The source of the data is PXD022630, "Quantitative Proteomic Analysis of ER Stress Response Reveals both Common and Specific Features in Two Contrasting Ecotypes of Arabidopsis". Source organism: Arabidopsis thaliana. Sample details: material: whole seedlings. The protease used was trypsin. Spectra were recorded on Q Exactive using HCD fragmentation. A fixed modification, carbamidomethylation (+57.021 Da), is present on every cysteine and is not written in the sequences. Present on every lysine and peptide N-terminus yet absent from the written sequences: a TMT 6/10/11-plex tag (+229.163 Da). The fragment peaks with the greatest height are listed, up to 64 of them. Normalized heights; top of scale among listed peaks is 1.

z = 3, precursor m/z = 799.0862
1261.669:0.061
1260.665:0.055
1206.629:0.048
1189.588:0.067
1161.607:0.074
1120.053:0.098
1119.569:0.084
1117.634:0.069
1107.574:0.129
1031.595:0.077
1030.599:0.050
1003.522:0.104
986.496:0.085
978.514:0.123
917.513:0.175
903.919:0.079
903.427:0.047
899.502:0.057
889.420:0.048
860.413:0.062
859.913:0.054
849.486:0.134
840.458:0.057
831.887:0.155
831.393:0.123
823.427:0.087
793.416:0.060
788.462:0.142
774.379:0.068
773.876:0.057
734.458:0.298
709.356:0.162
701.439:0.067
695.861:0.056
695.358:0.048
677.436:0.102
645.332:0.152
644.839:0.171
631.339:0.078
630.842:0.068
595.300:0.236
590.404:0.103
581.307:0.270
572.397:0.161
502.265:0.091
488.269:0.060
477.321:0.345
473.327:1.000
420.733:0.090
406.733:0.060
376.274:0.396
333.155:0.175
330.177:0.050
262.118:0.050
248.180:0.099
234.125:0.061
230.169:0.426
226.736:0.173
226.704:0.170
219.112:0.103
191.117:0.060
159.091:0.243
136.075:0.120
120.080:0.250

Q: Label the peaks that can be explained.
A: 136.075: imm(Y), 159.091: imm(W), 230.169: intact tag, 376.274: y1, 420.733: b5^2+, 477.321: y2, 502.265: b6^2+, 572.397: y3-H2O, 590.404: y3, 595.300: b7^2+, 644.839: b8^2+, 645.332: b8^2+ iso1, 677.436: y4, 709.356: b9^2+, 734.458: y5, 773.876: b10^2+, 774.379: b10^2+ iso1, 793.416: p-NH3^3+, 823.427: b5-NH3, 831.393: b11^2+, 831.887: b11^2+ iso1, 840.458: b5, 849.486: y6, 859.913: b12^2+, 860.413: b12^2+ iso1, 903.427: b13^2+, 903.919: b13^2+ iso1, 978.514: y7, 986.496: b6-NH3, 1003.522: b6, 1107.574: y8, 1161.607: a7, 1189.588: b7, 1206.629: y9

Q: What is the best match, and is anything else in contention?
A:
1. MRPPEYWVEEDGSITK: good, 90%